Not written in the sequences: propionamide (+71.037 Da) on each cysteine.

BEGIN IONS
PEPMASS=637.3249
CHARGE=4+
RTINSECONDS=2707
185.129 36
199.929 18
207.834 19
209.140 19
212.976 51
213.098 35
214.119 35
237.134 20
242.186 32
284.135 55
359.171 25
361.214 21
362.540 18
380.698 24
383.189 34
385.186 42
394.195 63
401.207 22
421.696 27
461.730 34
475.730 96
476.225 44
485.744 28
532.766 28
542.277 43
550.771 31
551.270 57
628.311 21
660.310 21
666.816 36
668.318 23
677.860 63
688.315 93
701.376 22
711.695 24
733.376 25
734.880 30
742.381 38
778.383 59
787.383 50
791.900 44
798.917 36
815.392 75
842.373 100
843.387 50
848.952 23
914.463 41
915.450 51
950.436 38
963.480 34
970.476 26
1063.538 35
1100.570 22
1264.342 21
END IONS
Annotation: 842.373 (y8), 475.730 (b8++), 688.315 (b6), 677.860 (y13++), 394.195 (b7++), 778.383 (y8-CH4SO), 284.135 (y3), 787.383 (b7), 542.277 (y10++), 385.186 (y4), 950.436 (b8), 742.381 (y14++), 666.816 (b12-H2O++), 798.917 (y15++), 185.129 (b2), 1063.538 (b9), 213.098 (y2), 242.186 (internal LK), 485.744 (y9++), 421.696 (y8++), 970.476 (y9), 733.376 (y14-H2O++), 711.695 (y19+++), 237.134 (internal HV), 209.140 (internal HV-CO)
Peptide: ALNDHHVYLEGTLLKPNM(ox)VTAGH (very strong)
Share of listed intensity explained: 54%
Bond coverage: 13 of 22
From protein: Fructose-bisphosphate aldolase B (ALDOB, Q3T0S5)
Position in protein: 216-238
Organism: Bos taurus
Termini: one end was not made by the enzyme
Stretches of unproven order: A1-L2, N3-D4, G11-L13, P16-V19, G22-H23

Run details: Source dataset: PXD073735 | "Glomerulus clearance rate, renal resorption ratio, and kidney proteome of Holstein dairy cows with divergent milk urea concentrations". Species: Bos taurus. Recorded for this sample: strain: German Holstein; material: kidney cortex and medulla; medium: total mixed ration, 15% crude protein. Protease used: trypsin. Acquired on Q Exactive HF.